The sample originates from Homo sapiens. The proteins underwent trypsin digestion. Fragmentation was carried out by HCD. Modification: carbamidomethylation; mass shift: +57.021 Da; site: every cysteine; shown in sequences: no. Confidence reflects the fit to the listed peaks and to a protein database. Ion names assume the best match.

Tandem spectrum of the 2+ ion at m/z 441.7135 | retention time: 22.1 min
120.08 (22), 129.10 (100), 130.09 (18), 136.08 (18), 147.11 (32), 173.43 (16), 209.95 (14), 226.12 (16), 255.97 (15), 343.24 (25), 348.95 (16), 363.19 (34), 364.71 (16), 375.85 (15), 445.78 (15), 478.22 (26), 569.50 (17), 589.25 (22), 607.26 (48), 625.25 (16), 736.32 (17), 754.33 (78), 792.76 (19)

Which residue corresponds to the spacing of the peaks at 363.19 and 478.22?
The residue matching the gap of 115.03 is aspartate (D), residue mass 115.03.

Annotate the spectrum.
120.08 is imm(F); 129.10 is y1-H2O; 130.09 is y1-NH3; 147.11 is y1; 363.19 is y3; 478.22 is y4; 589.25 is y5-H2O; 607.26 is b5; 736.32 is b6; 754.33 is y6

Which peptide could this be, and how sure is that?
KFEDSEK, near certain, 99%